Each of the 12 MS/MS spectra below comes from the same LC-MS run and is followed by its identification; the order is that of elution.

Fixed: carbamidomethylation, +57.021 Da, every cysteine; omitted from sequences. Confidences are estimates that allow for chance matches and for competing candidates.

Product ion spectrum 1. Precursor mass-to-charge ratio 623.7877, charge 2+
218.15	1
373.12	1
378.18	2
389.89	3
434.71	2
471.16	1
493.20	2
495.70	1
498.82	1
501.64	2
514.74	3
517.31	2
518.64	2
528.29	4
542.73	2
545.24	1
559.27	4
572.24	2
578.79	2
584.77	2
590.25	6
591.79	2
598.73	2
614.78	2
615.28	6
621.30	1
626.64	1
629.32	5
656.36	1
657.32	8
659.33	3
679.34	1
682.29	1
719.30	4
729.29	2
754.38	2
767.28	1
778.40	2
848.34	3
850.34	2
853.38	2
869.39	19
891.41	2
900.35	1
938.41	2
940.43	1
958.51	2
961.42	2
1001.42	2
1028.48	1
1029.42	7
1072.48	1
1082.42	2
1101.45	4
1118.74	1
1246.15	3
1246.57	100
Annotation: 218.15 (y2 +AK), 378.18 (y3 +C), 493.20 (y4 +D), 590.25 (y5 +P), 719.30 (y6 +E), 848.34 (y7 +E), 961.42 (y8 +I), 559.27 (y9 2+ +R), 657.32 (b5), 754.38 (b6 +P), 869.39 (b7 +D), 1029.42 (b8 +C), 572.24 (y5-H2O), 629.32 (a5), 1001.42 (a8), 614.78 (prec-H2O 2+), 615.28 (prec-NH3 2+), 1246.57 (prec)
Candidates:
1) ERIEEPDCAK | 0.99
Modified residues: only the fixed ones
Precursor neutral mass: 1245.561 Da

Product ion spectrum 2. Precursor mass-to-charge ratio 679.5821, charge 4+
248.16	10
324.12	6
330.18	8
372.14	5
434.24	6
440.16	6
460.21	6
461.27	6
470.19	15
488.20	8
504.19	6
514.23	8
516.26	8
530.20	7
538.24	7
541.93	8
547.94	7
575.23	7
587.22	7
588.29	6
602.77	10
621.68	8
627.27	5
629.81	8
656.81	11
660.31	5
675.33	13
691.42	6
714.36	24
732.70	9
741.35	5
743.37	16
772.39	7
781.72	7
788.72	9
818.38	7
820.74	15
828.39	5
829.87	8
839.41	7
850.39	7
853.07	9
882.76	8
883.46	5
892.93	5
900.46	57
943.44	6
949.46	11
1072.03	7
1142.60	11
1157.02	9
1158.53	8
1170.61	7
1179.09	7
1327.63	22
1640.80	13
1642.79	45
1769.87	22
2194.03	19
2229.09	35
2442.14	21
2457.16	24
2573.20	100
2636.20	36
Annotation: 248.16 (y2 +TK), 900.46 (y8), 1142.60 (y10 +NK), 772.39 (y14 2+), 1640.80 (y15 +P), 1769.87 (y16 +E), 949.46 (y17 2+ +K), 714.36 (y20 3+ +TAA), 743.37 (y21 3+ +S), 1179.09 (y22 2+ +E), 2573.20 (y24 +DT), 488.20 (b5), 575.23 (b6 +S), 538.24 (b11 2+), 470.19 (b5-H2O), 675.33 (prec-NH3 4+)
Candidates:
1) AADTESTAAKEPQSADNKPEVTEPTK | 0.90
Modified residues: none
Precursor neutral mass: 2714.299 Da

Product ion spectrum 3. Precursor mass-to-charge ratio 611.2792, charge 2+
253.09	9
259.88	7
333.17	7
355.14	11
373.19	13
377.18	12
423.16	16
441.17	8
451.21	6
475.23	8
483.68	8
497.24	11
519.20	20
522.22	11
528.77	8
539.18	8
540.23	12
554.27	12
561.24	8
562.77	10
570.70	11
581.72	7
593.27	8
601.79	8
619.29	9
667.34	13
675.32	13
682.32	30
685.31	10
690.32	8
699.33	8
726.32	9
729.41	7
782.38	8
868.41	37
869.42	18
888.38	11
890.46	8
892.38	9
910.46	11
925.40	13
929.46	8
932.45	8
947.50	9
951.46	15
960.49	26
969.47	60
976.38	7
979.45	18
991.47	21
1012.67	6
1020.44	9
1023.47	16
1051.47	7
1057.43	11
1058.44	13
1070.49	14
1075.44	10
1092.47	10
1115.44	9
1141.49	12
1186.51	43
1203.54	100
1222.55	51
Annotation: 682.32 (y5), 868.41 (y7 +SV), 969.47 (y8 +T), 253.09 (b2 +DH), 441.17 (b4 +TS), 540.23 (b5 +V), 726.32 (b6 +W), 1075.44 (b9 +YAD), 951.46 (y8-H2O), 423.16 (b4-H2O), 1057.43 (b9-H2O), 373.19 (internal SVW), 1058.44 (b9-H2O 13C)
Candidates:
1) DHTSVWYADK | 0.99
Modified residues: none
Precursor neutral mass: 1220.544 Da

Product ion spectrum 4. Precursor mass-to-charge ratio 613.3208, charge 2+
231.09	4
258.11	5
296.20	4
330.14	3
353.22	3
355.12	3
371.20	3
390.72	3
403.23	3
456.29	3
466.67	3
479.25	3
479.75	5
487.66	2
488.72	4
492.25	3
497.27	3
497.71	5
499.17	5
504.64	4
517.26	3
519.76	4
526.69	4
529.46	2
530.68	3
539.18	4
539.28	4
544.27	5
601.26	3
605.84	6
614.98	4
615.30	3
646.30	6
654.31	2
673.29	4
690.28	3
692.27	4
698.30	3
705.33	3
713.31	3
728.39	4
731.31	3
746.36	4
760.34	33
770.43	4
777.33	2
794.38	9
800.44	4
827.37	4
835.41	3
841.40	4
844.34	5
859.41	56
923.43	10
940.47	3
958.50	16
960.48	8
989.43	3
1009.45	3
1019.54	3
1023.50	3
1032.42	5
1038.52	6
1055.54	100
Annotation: 517.26 (y5), 646.30 (y6 +E), 760.34 (y7 +N), 859.41 (y8 +V), 958.50 (y9 +V), 479.75 (y9 2+), 1055.54 (y10 +P), 841.40 (y8-H2O), 940.47 (y9-H2O), 1038.52 (y10-NH3), 519.76 (y10-NH3 2+), 539.28 (internal PVVNE), 654.31 (internal PVVNED)
Candidates:
1) GLPVVNEDGTPK | 0.99
Modified residues: none
Precursor neutral mass: 1224.627 Da

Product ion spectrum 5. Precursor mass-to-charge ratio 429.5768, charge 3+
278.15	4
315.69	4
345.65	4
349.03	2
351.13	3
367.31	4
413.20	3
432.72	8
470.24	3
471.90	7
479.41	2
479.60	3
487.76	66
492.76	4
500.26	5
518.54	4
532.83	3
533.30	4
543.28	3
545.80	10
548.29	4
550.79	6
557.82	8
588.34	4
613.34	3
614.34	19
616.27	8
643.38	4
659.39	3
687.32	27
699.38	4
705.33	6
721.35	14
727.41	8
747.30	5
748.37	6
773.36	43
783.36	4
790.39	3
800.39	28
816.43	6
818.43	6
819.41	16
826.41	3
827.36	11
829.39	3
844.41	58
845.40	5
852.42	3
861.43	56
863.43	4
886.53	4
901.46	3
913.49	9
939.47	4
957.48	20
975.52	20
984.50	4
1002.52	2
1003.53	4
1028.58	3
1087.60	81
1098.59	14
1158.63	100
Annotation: 315.69 (y5 2+), 790.39 (y6 +C), 861.43 (y7 +A), 487.76 (y8 2+ +I), 1087.60 (y9 +L), 1158.63 (y10 +A), 500.26 (y4-NH3), 613.34 (y5-NH3), 773.36 (y6-NH3), 844.41 (y7-NH3), 957.48 (y8-NH3), 548.29 (b11-NH3 2+)
Candidates:
1) GAALIACLRADR | 0.90
Modified residues: only the fixed ones
Precursor neutral mass: 1285.709 Da

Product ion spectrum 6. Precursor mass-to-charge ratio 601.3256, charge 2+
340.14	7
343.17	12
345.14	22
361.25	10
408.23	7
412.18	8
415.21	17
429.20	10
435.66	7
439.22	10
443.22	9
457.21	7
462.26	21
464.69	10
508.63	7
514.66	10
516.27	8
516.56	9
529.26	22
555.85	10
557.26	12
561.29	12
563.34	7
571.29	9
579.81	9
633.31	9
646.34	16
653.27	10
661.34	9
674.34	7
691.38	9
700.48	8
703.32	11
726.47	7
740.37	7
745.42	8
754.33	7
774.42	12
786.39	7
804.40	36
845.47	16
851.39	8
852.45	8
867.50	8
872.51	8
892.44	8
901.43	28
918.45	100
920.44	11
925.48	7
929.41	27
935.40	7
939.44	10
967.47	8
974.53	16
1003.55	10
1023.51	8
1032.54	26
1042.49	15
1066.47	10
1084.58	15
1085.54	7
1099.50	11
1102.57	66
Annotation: 462.26 (y4), 918.45 (y8), 516.27 (y9 2+ +I), 1102.57 (y10 +A), 901.43 (y8-NH3), 1085.54 (y10-NH3), 415.21 (internal VLSD), 457.21 (internal NDQV)
Candidates:
1) VAINDQVLSDK | 0.99
Modified residues: none
Precursor neutral mass: 1200.637 Da

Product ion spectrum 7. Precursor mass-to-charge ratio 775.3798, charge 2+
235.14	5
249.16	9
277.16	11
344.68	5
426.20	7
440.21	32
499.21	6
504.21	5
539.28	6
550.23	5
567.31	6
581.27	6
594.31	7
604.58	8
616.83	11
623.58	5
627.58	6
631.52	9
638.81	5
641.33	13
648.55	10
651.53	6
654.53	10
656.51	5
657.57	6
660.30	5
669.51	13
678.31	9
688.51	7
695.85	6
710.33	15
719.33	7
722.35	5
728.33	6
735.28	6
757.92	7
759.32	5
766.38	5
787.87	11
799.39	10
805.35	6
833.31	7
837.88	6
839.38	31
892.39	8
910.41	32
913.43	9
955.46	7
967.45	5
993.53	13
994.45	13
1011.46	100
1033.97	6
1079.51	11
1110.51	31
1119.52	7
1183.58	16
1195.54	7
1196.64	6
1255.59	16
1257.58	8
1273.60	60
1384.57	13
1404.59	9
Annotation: 839.38 (y7), 910.41 (y8 +A), 1011.46 (y9 +T), 1110.51 (y10 +V), 1273.60 (y11 +Y), 277.16 (b2 +IY), 440.21 (b3 +Y), 539.28 (b4 +V), 994.45 (y9-NH3), 1255.59 (y11-H2O), 710.33 (y12-NH3 2+), 249.16 (a2), 766.38 (prec-H2O 2+)
Candidates:
1) IYYVTAENYNTAK | 0.90
Modified residues: none
Precursor neutral mass: 1548.745 Da

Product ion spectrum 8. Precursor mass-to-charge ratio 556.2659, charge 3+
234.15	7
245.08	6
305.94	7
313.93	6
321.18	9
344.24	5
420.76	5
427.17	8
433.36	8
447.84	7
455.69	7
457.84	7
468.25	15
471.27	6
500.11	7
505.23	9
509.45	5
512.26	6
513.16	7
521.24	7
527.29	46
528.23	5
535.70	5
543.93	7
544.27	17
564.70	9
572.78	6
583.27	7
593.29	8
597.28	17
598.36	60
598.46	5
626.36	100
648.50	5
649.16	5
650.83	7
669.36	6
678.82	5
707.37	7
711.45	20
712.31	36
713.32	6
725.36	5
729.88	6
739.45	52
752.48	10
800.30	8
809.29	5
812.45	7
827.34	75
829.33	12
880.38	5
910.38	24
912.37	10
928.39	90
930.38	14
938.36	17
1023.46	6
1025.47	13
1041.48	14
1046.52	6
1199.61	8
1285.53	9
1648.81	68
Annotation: 234.15 (y2 +SK), 321.18 (y3 +S), 468.25 (y4 +F), 597.28 (y5 +E), 712.31 (y6 +D), 827.34 (y7 +D), 928.39 (y8 +T), 1041.48 (y9 +L), 521.24 (y9 2+), 527.29 (b5), 626.36 (b6 +V), 739.45 (b7 +L), 420.76 (b8 2+ +T), 1199.61 (b11 +DDE), 910.38 (y8-H2O), 455.69 (y8-H2O 2+), 1023.46 (y9-H2O), 711.45 (a7)
Candidates:
1) LREAGVLTDDEFSSK | 0.90
Modified residues: none
Precursor neutral mass: 1665.776 Da

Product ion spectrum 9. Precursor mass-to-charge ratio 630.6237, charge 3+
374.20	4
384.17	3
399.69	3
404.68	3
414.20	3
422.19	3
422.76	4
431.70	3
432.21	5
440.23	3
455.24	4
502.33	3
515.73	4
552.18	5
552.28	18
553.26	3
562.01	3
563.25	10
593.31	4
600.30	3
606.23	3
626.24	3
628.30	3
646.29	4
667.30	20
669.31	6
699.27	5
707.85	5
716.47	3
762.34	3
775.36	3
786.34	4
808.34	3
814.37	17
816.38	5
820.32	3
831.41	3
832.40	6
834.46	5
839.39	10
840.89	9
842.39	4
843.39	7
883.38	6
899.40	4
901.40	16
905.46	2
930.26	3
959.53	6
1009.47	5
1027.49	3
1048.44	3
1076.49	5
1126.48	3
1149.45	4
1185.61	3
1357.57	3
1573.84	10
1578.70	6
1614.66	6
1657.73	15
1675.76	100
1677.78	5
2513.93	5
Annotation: 552.28 (y4), 667.30 (y5 +D), 814.37 (y6 +F), 901.40 (y7 +S), 1578.70 (y13), 1675.76 (y14 +P), 842.39 (b8), 1076.49 (b10 +FS), 883.38 (y7-H2O), 515.73 (y8-H2O 2+), 1657.73 (y14-H2O), 628.30 (internal PTREGS)
Candidates:
1) DVPTREGSFSFDDYVR | 0.90
Modified residues: none
Precursor neutral mass: 1888.849 Da

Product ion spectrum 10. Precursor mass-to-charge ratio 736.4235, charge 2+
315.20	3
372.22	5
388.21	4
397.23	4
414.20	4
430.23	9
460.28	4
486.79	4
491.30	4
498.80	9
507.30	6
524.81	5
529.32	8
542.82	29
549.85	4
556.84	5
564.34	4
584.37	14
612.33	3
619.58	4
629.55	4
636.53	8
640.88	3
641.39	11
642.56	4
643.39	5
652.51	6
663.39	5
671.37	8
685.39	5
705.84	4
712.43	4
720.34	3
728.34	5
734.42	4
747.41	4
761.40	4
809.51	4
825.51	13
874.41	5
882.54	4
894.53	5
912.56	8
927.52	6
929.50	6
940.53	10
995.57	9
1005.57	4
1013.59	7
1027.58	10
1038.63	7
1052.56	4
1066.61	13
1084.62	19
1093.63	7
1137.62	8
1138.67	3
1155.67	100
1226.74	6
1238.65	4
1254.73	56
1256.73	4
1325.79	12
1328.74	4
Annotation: 388.21 (y4), 315.20 (b3 +KVS), 372.22 (b4 +G), 584.37 (b6 +VL), 641.39 (b7 +G), 712.43 (b8 +A), 825.51 (b9 +L), 912.56 (b10 +S), 1013.59 (b11 +T), 507.30 (b11 2+), 1084.62 (b12 +A), 542.82 (b12 2+), 1155.67 (b13 +A), 1254.73 (b14 +V), 1325.79 (b15 +A), 663.39 (b15 2+), 894.53 (b10-H2O), 995.57 (b11-H2O), 498.80 (b11-NH3 2+), 1066.61 (b12-H2O), 1226.74 (a14)
Candidates:
1) KVSGVLGALSTAAVAQ | 0.99
Modified residues: none
Precursor neutral mass: 1470.832 Da

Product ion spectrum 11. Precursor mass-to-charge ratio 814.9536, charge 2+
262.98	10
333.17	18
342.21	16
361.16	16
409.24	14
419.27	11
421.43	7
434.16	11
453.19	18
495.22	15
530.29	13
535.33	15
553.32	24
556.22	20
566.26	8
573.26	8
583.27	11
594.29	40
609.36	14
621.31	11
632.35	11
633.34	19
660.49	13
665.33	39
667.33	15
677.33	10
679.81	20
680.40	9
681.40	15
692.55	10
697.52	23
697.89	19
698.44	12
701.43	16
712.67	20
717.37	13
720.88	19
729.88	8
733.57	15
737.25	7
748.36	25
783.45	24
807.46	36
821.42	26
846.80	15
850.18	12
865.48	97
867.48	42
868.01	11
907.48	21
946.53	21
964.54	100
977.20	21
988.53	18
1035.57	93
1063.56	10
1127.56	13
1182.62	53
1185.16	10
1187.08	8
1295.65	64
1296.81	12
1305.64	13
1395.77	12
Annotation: 609.36 (y5), 680.40 (y6 +A), 865.48 (y9 +GGA), 964.54 (y10 +V), 1035.57 (y11 +A), 1182.62 (y12 +M(+15.99)), 729.88 (y14 2+ +YL), 594.29 (b5), 665.33 (b6 +A), 821.42 (b8 +VG), 946.53 (y10-H2O), 697.89 (y14-CH4SO 2+), 720.88 (y14-H2O 2+)
Candidates:
1) AVYLM(+15.99)AVGGAAYLVSK | 0.90
Modified residues: oxidation on M5
Precursor neutral mass: 1627.893 Da

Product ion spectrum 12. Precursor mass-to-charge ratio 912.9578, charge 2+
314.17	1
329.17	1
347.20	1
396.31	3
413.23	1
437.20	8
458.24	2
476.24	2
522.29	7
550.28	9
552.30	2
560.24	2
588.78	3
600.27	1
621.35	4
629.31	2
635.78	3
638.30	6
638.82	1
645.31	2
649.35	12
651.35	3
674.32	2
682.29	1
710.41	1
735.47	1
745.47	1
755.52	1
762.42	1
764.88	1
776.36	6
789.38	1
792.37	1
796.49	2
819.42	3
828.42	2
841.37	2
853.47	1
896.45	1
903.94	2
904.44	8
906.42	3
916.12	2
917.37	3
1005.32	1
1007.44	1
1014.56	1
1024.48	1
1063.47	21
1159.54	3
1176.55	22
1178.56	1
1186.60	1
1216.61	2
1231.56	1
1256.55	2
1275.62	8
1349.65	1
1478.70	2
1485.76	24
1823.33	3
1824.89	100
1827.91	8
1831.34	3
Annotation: 347.20 (y3 +TAR), 476.24 (y4 +E), 776.36 (y6 +HY), 1063.47 (y9 +GTE), 1176.55 (y10 +I), 588.78 (y10 2+), 1275.62 (y11 +V), 1485.76 (y13 +PL), 437.20 (b4), 550.28 (b5 +L), 649.35 (b6 +V), 762.42 (b7 +I), 1186.60 (b11), 1349.65 (b12 +Y), 1478.70 (b13 +E), 458.24 (y4-H2O), 1159.54 (y10-NH3), 629.31 (y11-H2O 2+), 792.37 (y14-NH3 2+), 522.29 (a5), 621.35 (a6), 903.94 (prec-H2O 2+), 904.44 (prec-NH3 2+), 1824.89 (prec)
Candidates:
1) (-17.03)-QLDPLVIGTEHYETAR | 0.99
Modified residues: cyclisation to pyroglutamate on the N-terminus
Precursor neutral mass: 1823.901 Da

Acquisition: Proteins were cut into peptides with trypsin. Spectrometer: timsTOF Pro.